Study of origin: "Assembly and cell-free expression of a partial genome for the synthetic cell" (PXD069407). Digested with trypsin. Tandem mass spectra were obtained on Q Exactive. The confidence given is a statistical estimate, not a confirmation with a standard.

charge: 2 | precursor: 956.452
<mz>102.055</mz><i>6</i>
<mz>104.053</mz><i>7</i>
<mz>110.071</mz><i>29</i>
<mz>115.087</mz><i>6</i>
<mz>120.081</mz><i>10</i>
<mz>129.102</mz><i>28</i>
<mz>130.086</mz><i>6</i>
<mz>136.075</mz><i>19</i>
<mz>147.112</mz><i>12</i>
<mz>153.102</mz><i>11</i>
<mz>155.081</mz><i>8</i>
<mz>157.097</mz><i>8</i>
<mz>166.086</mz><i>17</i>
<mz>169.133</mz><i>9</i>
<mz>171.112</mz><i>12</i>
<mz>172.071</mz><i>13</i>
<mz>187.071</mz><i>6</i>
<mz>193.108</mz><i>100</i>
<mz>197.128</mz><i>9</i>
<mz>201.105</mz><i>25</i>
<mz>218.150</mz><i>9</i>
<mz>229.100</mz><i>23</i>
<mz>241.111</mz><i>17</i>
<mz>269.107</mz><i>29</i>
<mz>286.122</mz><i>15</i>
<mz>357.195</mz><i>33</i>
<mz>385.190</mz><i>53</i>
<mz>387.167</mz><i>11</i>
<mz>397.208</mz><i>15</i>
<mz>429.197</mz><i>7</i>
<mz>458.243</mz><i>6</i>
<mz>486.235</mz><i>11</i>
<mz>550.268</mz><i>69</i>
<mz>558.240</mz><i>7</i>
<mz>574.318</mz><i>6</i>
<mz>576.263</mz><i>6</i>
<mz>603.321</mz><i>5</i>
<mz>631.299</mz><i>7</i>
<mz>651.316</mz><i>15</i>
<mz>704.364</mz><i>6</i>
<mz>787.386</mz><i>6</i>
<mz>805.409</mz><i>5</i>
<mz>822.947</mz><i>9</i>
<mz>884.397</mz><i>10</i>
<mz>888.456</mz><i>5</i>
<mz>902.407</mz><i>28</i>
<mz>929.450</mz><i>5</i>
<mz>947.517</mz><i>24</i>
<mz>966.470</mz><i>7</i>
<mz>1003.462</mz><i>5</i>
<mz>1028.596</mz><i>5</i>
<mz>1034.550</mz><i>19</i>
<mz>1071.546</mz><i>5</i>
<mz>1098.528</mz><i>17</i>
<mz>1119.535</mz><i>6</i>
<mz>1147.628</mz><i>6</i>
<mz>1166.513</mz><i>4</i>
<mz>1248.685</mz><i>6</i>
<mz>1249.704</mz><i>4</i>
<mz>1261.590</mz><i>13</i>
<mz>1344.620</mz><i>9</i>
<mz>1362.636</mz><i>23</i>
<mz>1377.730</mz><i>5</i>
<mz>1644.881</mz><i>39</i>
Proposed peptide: LGEEETKDPVYTPMGVF
Conf.: 0.99
Chemical formula: C86H130N18O29S; Monoisotopic mass: 1910.8972 Da; Explained intensity: 39%; Source protein: DNA polymerase (2, P03680); Peptide ends: one end was not made by the enzyme
Interpreted peaks: y1 (166.086), y5 (550.268), y6 (651.316), b2 (171.112), b4 (429.197), b5 (558.240), b7 (787.386), b8 (902.407), b10 (1098.528), b11 (1261.590), b11²⁺ (631.299), b12 (1362.636), b2-H2O (153.102), b8-H2O (884.397), b12-H2O (1344.620), internal-PMG (286.122), internal-PMGV (385.190), internal-TPMG (387.167), imm E (102.055), imm M (104.053), imm F (120.081), imm Y (136.075)